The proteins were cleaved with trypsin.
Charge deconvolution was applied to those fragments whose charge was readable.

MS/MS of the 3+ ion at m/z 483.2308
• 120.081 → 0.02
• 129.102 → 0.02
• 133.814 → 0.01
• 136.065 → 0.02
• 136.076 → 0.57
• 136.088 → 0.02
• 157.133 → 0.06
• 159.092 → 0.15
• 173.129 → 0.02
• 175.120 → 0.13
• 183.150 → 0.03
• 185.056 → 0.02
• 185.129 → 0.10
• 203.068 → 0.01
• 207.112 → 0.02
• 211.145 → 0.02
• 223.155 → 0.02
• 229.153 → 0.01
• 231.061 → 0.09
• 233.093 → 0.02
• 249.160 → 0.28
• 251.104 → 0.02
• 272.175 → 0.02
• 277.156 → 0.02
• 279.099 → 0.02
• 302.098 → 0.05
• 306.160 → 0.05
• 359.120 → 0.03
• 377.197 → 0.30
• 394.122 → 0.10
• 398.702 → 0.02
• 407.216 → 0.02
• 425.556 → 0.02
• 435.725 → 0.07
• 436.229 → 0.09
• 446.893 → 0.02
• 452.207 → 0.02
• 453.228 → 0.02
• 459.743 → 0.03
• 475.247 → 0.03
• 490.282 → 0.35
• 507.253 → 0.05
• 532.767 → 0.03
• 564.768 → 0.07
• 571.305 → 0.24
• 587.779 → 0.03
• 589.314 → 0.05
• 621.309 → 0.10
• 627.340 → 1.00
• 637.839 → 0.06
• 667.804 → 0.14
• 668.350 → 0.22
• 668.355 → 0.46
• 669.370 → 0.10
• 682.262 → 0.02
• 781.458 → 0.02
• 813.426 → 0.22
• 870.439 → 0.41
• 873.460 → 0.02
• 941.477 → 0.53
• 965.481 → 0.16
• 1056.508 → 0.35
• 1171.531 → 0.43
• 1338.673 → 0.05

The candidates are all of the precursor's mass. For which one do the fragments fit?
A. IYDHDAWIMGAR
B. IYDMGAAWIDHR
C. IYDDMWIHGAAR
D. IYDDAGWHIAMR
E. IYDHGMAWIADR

Answer: D

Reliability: high
Fragment ions: 136.08 = imm(Y); 157.13 = int. IA-CO; 159.09 = imm(W); 175.12 = y1; 185.13 = int. IA; 203.07 = int. DD-CO; 231.06 = int. DD; 249.16 = a2; 251.10 = int. YD-CO; 277.16 = b2; 279.10 = int. YD; 302.10 = int. DDA; 306.16 = y2; 359.12 = int. DDAG; 377.20 = y3; 394.12 = int. YDD; 398.70 = y6-NH3^2; 407.22 = y6^2; 435.73 = y7^2; 452.21 = int. AGWH; 453.23 = int. HIAM; 490.28 = y4; 627.34 = y5; 667.80 = y11^2; 813.43 = y6; 870.44 = y7; 941.48 = y8; 1056.51 = y9; 1171.53 = y10